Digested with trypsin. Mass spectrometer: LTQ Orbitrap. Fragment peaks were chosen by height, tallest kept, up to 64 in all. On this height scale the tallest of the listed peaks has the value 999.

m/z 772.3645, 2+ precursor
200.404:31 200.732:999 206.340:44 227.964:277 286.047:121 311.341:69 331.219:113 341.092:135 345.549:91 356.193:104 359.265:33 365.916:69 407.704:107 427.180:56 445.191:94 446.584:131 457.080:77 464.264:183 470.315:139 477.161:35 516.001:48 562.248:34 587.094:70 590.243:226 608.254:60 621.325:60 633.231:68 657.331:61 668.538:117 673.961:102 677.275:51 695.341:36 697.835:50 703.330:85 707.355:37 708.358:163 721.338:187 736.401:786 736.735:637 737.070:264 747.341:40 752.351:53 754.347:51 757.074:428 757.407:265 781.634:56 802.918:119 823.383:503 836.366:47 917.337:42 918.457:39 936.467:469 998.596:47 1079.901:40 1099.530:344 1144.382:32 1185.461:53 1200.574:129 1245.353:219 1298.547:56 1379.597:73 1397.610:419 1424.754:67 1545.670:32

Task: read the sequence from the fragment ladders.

Precursor record: m/z 772.3645 | charge 2+ | neutral mass 1542.714 Da.

Stepping through the y ions from the C-terminus, beginning from water plus a proton (19.018):
y 359.265: +340.247 = a gap, not read here
y 621.325: +262.060 = perhaps D + M(+15.99) (order unknown)
y 708.358: +87.033 = S
y 823.383: +115.025 = D
y 936.467: +113.084 = L/I
y 1099.530: +163.063 = Y
y 1200.574: +101.044 = T
Mass difference, last y ion to MH+: 343.15 = a gap, not read here

With a proton (1.007) as the starting point, the b ladder from the N-terminus reads:
b 445.191: +444.184 = a gap, not read here
b 608.254: +163.063 = Y
b 721.338: +113.084 = L/I
b 836.366: +115.028 = D
b 1185.461: +349.095 = a gap, not read here
b 1298.547: +113.086 = L/I
b 1397.610: +99.063 = V
Mass difference, last b ion to MH+ minus H2O: 128.10 = K

Combined: {343.15}TYLDS{262.060}LVK. These steps give only the mass of each gap. Leu and Ile weigh the same, so both are written L.

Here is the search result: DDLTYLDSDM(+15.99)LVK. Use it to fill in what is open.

Gap 343.15 -> DDL (343.138)
Gap 262.060 -> DM(+15.99) (262.062)
Total: 1542.712 Da calculated, 1542.714 Da from the precursor.

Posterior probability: 99%
Fragment assignments:
y3	359.265
y5	621.325
y6	708.358
y7	823.383
y8	936.467
y9	1099.530
y10	1200.574
y11++	657.331
b4	445.191
b5	608.254
b6	721.338
b7	836.366
b10	1185.461
b11	1298.547
b12	1397.610
y8-H2O	918.457
b4-H2O	427.180
b5-H2O	590.243
b6-H2O	703.330
b12-H2O	1379.597